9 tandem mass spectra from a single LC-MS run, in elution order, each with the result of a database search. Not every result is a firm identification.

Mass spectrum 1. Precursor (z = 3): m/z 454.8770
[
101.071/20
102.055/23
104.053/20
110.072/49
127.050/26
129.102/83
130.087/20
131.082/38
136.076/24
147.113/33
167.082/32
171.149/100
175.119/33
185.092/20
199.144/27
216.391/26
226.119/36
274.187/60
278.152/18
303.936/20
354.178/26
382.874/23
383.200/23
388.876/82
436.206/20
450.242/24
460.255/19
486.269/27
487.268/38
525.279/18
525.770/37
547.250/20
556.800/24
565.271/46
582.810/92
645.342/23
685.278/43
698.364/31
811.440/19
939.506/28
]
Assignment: GD(-h2o)ASKEDIDTAMK, 15% or GDAS(-h2o)KEDIDTAMK, 10% or GDASKED(-h2o)IDTAMK, 5%
Ions assigned (best match):
ion	m/z
immonium E	102.055
immonium M	104.053
a2	127.050
y1-H2O	129.102
y1-NH3	130.087
y1	147.113
y2	278.152
y4	450.242
y9²⁺	525.770
y5-H2O	547.250
y5	565.271
b7	685.278

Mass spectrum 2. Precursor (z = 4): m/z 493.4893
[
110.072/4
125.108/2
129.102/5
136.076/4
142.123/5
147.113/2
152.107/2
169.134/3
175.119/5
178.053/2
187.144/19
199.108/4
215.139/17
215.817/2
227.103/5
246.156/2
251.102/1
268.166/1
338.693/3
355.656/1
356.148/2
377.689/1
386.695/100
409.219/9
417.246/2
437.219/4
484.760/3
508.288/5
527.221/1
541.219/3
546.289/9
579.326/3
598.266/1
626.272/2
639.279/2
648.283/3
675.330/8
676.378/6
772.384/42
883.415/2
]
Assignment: KHN(deam)NC(cam)MASHLTPAVYAR, 45% or KHNN(deam)C(cam)MASHLTPAVYAR, 40%
From protein: Creatine kinase U-type, mitochondrial (Ckmt1, P30275)
Ions assigned (best match):
ion	m/z
immonium H	110.072
immonium Y	136.076
y1	175.119
y2	246.156
y6²⁺	338.693
y3	409.219
y4	508.288
b9²⁺	541.219
y5	579.326
b11-H2O²⁺	639.279
b11²⁺	648.283
y6	676.378

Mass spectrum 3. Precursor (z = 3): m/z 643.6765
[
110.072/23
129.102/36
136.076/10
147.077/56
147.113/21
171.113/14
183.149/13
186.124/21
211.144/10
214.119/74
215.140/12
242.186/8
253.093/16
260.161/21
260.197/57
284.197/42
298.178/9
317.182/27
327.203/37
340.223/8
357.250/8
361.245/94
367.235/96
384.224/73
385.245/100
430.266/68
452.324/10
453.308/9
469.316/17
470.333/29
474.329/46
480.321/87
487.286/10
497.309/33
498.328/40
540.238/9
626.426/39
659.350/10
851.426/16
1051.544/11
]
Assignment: HDSSLKPLSISYNPATAK, 80%
Ions assigned:
ion	m/z
immonium H	110.072
y1-H2O	129.102
immonium Y	136.076
y1	147.113
b2	253.093
y5	487.286
b5	540.238
y8	851.426
y10	1051.544

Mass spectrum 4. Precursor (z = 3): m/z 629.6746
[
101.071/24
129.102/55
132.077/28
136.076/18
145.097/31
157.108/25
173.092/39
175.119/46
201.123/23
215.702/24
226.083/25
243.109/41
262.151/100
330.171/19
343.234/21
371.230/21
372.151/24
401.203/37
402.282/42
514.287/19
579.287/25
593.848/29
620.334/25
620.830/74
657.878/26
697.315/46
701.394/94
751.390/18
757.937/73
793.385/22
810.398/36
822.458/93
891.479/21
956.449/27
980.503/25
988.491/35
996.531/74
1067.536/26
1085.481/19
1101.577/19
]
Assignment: NQELSQSVSSTARPLLR isolated at M+1, 90%
Molecular formula: C78H136N26O28; Theoretical neutral mass: 1885.0017 Da; From protein: TATA element modulatory factor (Tmf1, B9EKI3)
Ions assigned:
ion	m/z
immonium Q	101.071
y1-H2O	157.108
y1	175.119
b2-NH3	226.083
b2	243.109
b3	372.151
y11²⁺	593.848
y12²⁺	657.878
y13²⁺	701.394
y14²⁺	757.937
y15²⁺	822.458

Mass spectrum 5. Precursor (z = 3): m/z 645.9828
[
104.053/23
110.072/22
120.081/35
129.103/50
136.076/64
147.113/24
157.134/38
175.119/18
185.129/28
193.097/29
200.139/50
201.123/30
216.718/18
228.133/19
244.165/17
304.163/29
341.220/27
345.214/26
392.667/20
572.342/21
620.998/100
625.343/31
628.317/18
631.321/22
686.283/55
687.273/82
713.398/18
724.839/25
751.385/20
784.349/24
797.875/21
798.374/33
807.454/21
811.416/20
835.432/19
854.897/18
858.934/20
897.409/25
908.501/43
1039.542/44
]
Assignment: RQN(deam)GDDPLMTYRFPPK, 95%
Molecular formula: C85H130N24O26S; Theoretical neutral mass: 1934.9309 Da; Precursor error: -2.2 ppm; From protein: Prelamin-A/C (Lmna, P48678)
Ions assigned:
ion	m/z
immonium M	104.053
immonium F	120.081
y1-H2O	129.103
immonium Y	136.076
y1	147.113
y2	244.165
y3	341.220
b7²⁺	392.667
y10²⁺	625.343
b6	687.273
b12²⁺	724.839
b13²⁺	798.374
y6	807.454
b8	897.409
y7	908.501
y8	1039.542

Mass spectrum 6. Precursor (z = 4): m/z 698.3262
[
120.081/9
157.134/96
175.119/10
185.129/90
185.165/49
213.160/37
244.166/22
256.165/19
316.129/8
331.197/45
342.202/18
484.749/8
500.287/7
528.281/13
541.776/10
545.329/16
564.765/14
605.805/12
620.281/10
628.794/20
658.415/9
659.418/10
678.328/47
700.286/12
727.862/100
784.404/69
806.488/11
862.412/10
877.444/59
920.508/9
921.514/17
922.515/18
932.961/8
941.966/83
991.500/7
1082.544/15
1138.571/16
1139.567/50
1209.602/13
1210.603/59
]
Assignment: QGSDEWGGPAELAPGEAGPGWQ(deam)DKPPR, 30%
Ions assigned:
ion	m/z
y1	175.119
y10	1138.571
y11	1209.602

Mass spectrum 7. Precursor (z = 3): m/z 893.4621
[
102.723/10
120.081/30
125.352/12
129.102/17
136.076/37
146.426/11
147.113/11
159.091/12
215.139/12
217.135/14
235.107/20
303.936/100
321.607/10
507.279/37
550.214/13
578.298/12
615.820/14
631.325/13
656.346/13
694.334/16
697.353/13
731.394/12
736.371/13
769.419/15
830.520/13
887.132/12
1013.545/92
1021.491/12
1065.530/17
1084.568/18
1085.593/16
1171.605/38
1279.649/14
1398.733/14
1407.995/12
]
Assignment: YAAENNRVFTLNLSAPFISQFFK isolated at M+1, 80%
Ions assigned:
ion	m/z
immonium F	120.081
y1-H2O	129.102
immonium Y	136.076
y1	147.113
int(TL)	215.139
b2	235.107
y8²⁺	507.279
b11-H2O²⁺	631.325
y5	656.346
b12²⁺	697.353
y6	769.419
precursor-H2O³⁺	887.132
y8	1013.545
b9	1065.530
y9	1084.568
y10	1171.605
b11	1279.649
y12	1398.733

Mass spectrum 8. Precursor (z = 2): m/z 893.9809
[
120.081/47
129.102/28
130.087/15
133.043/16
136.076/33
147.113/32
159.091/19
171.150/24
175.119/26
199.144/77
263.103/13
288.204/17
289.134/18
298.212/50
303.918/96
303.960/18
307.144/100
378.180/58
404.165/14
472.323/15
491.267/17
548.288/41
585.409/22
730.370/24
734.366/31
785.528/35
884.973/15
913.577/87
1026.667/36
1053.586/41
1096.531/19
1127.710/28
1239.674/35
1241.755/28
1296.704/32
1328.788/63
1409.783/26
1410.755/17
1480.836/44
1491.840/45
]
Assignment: C(pyrocam)IFLGRPIIWGLAC(cam)K, 70%
Ions assigned:
ion	m/z
immonium F	120.081
y1-H2O	129.102
y1-NH3	130.087
immonium C(cam)	133.043
y1	147.113
immonium W	159.091
y2-H2O	289.134
y2	307.144
y3	378.180
b3	404.165
y4	491.267
y5	548.288
b6	730.370
y6	734.366
precursor-H2O²⁺	884.973
b9	1053.586
b10	1239.674
b11	1296.704
b12	1409.783
b13	1480.836

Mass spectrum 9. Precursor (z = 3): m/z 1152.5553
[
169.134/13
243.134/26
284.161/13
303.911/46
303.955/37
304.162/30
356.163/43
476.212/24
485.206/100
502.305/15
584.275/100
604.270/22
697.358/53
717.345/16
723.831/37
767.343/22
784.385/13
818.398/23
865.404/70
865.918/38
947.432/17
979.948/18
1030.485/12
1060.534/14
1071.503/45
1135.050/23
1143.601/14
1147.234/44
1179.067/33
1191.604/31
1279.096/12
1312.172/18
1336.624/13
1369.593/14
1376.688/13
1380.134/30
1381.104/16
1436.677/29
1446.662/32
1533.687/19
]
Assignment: C(pyrocam)VLEVISDSLSKPSPMPVSPEC(cam)LETLQGDER, 70%
Ions assigned:
ion	m/z
int(LE)	243.134
int(PVS)	284.161
y2	304.162
b3	356.163
y4	476.212
b4	485.206
b5	584.275
y5	604.270
b6	697.358
y6	717.345
y12²⁺	723.831
y13²⁺	767.343
b7	784.385
y7	818.398
y15²⁺	865.404
y8	947.432
y9	1060.534
y19²⁺	1071.503
y21²⁺	1179.067
y23²⁺	1279.096
y24²⁺	1336.624
y25²⁺	1380.134
y26²⁺	1436.677
y12	1446.662
y13	1533.687

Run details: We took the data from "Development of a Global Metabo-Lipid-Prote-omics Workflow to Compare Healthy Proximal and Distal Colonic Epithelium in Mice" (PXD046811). The sample was obtained from Mus musculus. MTBE/MeOH/NH4Cl extraction; protein pellet lysed in urea, reduced, alkylated, trypsin digested, C18 desalted; nanoLC Q Exactive HF-X, DDA, positive mode. Protease: trypsin. Fragmentation was carried out by HCD, with Q Exactive HF-X as the instrument.